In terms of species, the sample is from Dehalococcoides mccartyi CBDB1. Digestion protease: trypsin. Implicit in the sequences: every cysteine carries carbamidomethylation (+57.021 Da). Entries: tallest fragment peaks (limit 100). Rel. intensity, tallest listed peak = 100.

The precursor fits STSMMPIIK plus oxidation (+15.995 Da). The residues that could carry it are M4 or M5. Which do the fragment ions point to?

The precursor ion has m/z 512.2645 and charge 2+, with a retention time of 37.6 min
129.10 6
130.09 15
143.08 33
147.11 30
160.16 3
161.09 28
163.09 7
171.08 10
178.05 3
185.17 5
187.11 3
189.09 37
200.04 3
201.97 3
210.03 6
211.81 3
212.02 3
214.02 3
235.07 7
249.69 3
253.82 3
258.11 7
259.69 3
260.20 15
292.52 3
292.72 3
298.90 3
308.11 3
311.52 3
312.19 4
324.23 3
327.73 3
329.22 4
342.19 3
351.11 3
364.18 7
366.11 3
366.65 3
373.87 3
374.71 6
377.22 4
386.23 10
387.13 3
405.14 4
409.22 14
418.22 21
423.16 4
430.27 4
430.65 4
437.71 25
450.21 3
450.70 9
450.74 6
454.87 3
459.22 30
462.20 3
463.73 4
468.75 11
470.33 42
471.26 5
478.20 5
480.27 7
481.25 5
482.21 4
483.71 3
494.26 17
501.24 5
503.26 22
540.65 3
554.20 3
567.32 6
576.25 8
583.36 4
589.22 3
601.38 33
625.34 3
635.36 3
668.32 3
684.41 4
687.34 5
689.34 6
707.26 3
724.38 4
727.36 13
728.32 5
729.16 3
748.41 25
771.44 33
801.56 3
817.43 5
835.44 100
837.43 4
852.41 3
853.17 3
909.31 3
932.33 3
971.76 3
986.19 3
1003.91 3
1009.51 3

A fit to b4 at 423.16 and y5 at 601.38 is obtained with M4 and not with M5. Site: M4. Peptide: STSM[+15.9949]MPIIK.

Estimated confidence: almost certain, 99%
Matched peaks: 147.11 [y1], 260.20 [y2], 470.33 [y4], 601.38 [y5], 748.41 [y6], 374.71 [y6++], 835.44 [y7], 418.22 [y7++], 468.75 [y8++], 189.09 [b2], 423.16 [b4], 554.20 [b5], 129.10 [y1-H2O], 130.09 [y1-NH3], 684.41 [y6-CH4SO], 771.44 [y7-CH4SO], 817.43 [y7-H2O], 386.23 [y7-CH4SO++], 409.22 [y7-H2O++], 171.08 [b2-H2O], 258.11 [b3-H2O], 405.14 [b4-H2O], 161.09 [a2], 480.27 [precursor-CH4SO++], 503.26 [precursor-H2O++], 235.07 [int(SM[+15.9949])], 324.23 [int(PII)], 342.19 [int(MPI)], 366.11 [int(SM[+15.9949]M)]